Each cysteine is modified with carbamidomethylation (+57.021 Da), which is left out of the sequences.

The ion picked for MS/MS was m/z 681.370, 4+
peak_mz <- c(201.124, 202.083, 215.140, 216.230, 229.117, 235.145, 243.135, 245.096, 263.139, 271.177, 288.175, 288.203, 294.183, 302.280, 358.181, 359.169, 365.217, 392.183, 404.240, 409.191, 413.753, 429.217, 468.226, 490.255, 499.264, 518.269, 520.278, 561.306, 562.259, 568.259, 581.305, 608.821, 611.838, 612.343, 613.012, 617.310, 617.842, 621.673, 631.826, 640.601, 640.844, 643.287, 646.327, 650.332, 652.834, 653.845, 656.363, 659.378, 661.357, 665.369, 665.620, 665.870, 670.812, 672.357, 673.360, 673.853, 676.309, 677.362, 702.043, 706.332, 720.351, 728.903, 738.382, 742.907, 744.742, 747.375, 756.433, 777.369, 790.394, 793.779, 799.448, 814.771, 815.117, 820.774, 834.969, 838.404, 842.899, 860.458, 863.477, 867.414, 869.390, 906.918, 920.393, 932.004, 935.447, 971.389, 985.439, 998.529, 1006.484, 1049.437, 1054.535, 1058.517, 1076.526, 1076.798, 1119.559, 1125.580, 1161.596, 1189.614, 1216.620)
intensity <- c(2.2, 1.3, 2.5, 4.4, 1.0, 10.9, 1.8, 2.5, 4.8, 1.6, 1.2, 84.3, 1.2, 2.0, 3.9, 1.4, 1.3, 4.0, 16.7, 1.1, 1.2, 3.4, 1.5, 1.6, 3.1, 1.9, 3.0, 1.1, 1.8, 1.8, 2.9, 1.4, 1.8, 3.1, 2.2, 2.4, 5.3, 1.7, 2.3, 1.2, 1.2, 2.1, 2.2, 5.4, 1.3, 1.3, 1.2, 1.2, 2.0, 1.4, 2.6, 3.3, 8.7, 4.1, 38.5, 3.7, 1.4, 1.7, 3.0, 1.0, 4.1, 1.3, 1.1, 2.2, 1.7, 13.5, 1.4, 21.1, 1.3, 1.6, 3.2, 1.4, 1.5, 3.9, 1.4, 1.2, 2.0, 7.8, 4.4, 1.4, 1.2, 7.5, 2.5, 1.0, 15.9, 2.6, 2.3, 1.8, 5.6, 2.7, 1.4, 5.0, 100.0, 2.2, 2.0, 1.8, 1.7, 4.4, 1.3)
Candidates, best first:
- YVEVKHGRIAM(ox)LAIAGHLTQQNTR (firm)
Mods: oxidation on M11 | Residues the ladder does not order: G7-A13, Q21-R24
What each peak is: y4 at 518.27 | y5 at 646.33 | y6 at 747.38 | y7 at 860.46 | y8++ at 499.26 | y9 at 1054.54 | y10 at 1125.58 | y18+++ at 656.36 | y19+++ at 702.04 | y20+++ at 744.74 | y22+++ at 820.77 | y23++++ at 640.60 | b2 at 263.14 | b3 at 392.18 | b13++ at 742.91 | b14++ at 799.45 | b15++ at 834.97 | b16++ at 863.48 | b17++ at 932.00 | b17+++ at 621.67 | y8-H2O++ at 490.26 | a2 at 235.15 | parent-CH4SO++++ at 665.37 | parent-CH4SO++++ 13C at 665.62 | parent-CH4SO++++ 13C2 at 665.87

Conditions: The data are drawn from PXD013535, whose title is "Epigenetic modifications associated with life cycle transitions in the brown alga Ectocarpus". organism=Ectocarpus siliculosus. Sample details: strain: Ec32; material: histones from isolated nuclei; extract: acid-extracted histones, SDS-PAGE gel band, protease digest. enzyme=trypsin. MS/MS on Q Exactive HF-X, fragmentation by HCD.